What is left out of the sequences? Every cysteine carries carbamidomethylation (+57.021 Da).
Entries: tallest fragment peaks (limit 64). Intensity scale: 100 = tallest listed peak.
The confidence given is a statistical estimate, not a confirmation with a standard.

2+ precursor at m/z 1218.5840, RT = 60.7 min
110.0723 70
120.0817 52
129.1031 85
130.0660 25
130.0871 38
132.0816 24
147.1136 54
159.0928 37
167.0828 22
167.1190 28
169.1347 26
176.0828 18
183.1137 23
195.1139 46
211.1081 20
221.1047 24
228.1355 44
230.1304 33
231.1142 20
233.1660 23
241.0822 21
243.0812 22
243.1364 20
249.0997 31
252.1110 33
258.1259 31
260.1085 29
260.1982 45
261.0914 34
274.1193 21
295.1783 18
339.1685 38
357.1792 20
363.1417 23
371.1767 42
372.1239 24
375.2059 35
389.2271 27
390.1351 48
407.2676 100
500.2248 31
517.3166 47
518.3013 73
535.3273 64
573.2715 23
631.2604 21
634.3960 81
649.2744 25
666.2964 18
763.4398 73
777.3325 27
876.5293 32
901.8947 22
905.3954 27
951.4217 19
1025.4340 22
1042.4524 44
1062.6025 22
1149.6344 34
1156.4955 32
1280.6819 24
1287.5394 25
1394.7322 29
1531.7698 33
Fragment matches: 147.1136 y1 +K | 260.1982 y2 +L | 407.2676 y3 +F | 535.3273 y4 +Q | 634.3960 y5 +V | 763.4398 y6 +E | 876.5293 y7 +I | 1062.6025 y8 +W | 1149.6344 y9 +S | 1280.6819 y10 +M | 1394.7322 y11 +N | 1531.7698 y12 +H | 649.2744 b5 | 777.3325 b6 +Q | 905.3954 b7 +Q | 1042.4524 b8 +H | 1156.4955 b9 +N | 1287.5394 b10 +M | 901.8947 b14 2+ | 951.4217 b15 2+ +V | 129.1031 y1-H2O | 130.0871 y1-NH3 | 517.3166 y4-H2O | 518.3013 y4-NH3 | 371.1767 b3-H2O | 500.2248 b4-H2O | 631.2604 b5-H2O | 1025.4340 b8-NH3 | 228.1355 internal VQ | 243.0812 internal ME-H2O | 243.1364 internal IE | 252.1110 internal HN | 260.1085 internal MQ | 261.0914 internal ME | 274.1193 internal SW | 339.1685 internal EVQ-H2O | 357.1792 internal EVQ | 372.1239 internal MEE-H2O | 375.2059 internal VQF | 390.1351 internal MEE | 110.0723 H immonium | 120.0817 F immonium | 159.0928 W immonium
Rank 1: KMEEMQQHNMSWIEVQFLK [0.99]
Precursor error: +4.0 ppm; Explained intensity: 76%; Backbone bonds with an ion: 14 of 18; Taxon: Homo sapiens; Measured neutral mass: 2435.153 Da

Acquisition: This sample is of Homo sapiens origin. Precursors were fragmented using HCD.